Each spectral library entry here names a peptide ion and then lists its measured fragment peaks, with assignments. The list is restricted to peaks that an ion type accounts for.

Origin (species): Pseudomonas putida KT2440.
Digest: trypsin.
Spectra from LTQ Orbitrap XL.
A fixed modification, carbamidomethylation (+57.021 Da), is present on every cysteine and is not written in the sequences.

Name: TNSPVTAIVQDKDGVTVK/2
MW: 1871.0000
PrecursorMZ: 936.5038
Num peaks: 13
129.102 33 y1-H2O
147.112 8 y1
216.097 16 b2
347.227 9 y3
503.321 18 y5
785.443 100 y15^2+
828.957 44 y16^2+
927.992 8 p-NH3^2+
989.534 22 y9
1088.593 94 y10
1201.675 39 y11
1272.704 45 y12
1373.769 35 y13
Probability correct: 0.99

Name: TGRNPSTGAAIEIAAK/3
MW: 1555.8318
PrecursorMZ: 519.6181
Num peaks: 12
129.102 57 y1-H2O
147.112 17 y1
218.149 30 y2
243.133 9 int(IE)
289.185 35 y3
402.270 42 y4
429.218 65 b4
531.313 100 y5
644.398 80 y6
715.437 81 y7
843.502 49 y9
944.541 19 y10
Probability correct: 0.99

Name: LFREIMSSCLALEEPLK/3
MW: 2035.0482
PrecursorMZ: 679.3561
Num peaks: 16
147.113 4 y1
157.133 16 int(LA-CO)
185.128 7 int(LA)
357.249 66 y3
468.282 12 y4-H2O
486.292 16 y4
615.332 37 y5
659.384 9 b5
728.417 62 y6
790.428 32 b6
799.455 100 y7
877.458 4 b7
912.541 30 y8
946.473 13 b8-H2O
964.485 15 b8
1124.519 30 b9
Probability correct: 0.99